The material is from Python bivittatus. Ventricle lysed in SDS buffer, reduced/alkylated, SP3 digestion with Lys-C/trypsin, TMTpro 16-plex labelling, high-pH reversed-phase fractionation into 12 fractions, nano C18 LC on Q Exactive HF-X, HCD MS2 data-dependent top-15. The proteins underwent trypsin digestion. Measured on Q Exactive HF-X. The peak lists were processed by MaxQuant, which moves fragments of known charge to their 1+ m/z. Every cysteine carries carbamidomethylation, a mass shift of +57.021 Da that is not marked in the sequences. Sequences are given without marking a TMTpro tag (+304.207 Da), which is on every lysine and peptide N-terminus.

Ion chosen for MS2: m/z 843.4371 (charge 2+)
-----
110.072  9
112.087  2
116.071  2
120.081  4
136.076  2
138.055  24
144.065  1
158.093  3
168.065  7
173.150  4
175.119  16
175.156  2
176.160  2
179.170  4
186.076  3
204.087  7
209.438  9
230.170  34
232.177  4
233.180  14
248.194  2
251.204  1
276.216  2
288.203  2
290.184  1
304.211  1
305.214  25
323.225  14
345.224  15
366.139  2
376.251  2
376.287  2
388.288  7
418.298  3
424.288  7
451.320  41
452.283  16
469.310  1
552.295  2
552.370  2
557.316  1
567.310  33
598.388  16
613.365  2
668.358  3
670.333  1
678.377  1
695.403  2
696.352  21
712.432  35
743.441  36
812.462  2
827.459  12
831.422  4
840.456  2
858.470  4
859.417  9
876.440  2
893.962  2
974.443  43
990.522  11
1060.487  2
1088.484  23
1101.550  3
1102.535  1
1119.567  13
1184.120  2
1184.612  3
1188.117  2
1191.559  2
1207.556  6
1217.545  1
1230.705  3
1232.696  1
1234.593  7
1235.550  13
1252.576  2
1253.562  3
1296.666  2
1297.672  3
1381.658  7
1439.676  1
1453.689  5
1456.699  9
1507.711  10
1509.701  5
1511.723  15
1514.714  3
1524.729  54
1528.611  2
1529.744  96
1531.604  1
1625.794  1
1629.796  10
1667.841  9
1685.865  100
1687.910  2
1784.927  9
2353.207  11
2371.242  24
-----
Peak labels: y1 +K at 451.32, y2 +F at 598.39, y3 +N at 712.43, y4 +N[Deamidated] at 827.46, y5 +Y at 990.52, y6 +E at 1119.57, y7 +D at 1234.59, b1 +F at 452.28, b2 +D at 567.31, b3 +E at 696.35, b4 +Y at 859.42, b5 +N[Deamidated] at 974.44, b6 +N at 1088.48, b7 +F at 1235.55, y3-NH3 at 695.40, y6-H2O at 1101.55, y6-NH3 at 1102.54, b7-H2O at 1217.55, a1 at 424.29, a3 at 668.36, a4 at 831.42, a6 at 1060.49, a7 at 1207.56, parent at 1685.87, imm. F at 120.08, imm. Y at 136.08, whole tag at 305.21
Candidate sequences:
  FDEYN[Deamidated]NFK, confident, 99%
Calculated mass: 1684.8594 Da
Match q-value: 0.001
Neutral mass: 1684.860 Da